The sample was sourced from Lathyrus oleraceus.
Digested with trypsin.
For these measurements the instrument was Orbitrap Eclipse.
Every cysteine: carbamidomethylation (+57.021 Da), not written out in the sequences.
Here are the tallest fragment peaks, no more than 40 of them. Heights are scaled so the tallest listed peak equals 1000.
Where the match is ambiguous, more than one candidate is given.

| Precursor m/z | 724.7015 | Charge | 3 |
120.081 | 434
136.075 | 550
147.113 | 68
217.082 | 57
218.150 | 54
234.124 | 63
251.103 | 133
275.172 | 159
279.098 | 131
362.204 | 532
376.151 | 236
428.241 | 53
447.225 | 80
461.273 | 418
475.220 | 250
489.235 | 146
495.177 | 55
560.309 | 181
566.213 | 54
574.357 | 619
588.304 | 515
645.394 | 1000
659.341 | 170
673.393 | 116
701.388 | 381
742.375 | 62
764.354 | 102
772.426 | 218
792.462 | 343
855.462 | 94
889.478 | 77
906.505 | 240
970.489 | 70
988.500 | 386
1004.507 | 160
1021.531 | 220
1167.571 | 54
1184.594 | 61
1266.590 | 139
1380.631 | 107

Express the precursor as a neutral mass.
2171.083 Da, from (m/z − 1.00728) × 3.

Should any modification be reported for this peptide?
No, none to report.

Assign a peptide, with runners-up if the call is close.
LPYDVIATDYDNFALVSGAK (very strong, 98%)

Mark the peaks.
imm F	120.081
imm Y	136.075
y1	147.113
internal TD	217.082
y2	218.150
internal YD-CO	251.103
y3	275.172
internal YD	279.098
y4	362.204
internal PYD	376.151
y5	461.273
internal PYDV	475.220
b4	489.235
a5	560.309
y6	574.357
b5	588.304
y7	645.394
internal PYDVIA	659.341
a6	673.393
b6	701.388
b7	772.426
y8	792.462
b8-H2O	855.462
y9-NH3	889.478
y9	906.505
b9-H2O	970.489
b9	988.500
y10-NH3	1004.507
y10	1021.531
y11-NH3	1167.571
y11	1184.594
b11	1266.590
b12	1380.631

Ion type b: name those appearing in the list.
b4, b5, b6, b7, b9, b11 and b12.

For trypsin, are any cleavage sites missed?
No.